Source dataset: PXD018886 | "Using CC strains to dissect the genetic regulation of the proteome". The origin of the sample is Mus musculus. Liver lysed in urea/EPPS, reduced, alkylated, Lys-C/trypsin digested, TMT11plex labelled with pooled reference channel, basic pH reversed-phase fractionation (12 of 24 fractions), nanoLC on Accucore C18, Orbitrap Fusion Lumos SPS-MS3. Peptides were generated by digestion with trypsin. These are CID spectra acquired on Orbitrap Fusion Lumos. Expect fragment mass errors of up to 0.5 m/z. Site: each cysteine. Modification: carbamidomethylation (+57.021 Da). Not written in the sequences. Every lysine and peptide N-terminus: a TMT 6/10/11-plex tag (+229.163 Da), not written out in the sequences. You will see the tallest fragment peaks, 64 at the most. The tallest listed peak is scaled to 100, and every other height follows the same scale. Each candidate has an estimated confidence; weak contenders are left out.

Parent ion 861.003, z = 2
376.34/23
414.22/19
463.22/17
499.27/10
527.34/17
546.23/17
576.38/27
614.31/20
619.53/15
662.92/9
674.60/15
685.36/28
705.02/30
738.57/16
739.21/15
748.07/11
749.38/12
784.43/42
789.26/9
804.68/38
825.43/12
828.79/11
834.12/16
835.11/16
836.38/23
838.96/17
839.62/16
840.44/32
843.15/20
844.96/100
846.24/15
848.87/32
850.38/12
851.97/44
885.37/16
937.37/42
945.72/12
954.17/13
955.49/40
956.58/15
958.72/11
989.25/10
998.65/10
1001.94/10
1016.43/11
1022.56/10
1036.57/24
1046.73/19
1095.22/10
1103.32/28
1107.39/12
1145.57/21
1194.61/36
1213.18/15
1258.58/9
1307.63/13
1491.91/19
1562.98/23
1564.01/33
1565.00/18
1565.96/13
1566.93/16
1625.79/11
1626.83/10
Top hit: PSISAVTMELSK
Est. probability: 0.99
Modified residues: only the fixed ones
Molecular formula: C70[13C]8H135N15[15N]2O23S
Monoisotopic mass: 1719.9847 Da
Share of listed intensity explained: 34%
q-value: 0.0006
Source protein: COMM domain-containing protein 9 (Commd9, Q8K2Q0)
Protein positions: 164-175
Protein's organism: Mus musculus
Order taken from the database: P1-S2
Matched peaks:
376.34 → y1
414.22 → b2
463.22 → y2
499.27 → a3
527.34 → b3
576.38 → y3
614.31 → b4
685.36 → b5
784.43 → b6
836.38 → y5
851.97 → prec-H2O²⁺
885.37 → b7
937.37 → y6
1016.43 → b8
1036.57 → y7
1145.57 → b9
1194.61 → y9
1258.58 → b10
1307.63 → y10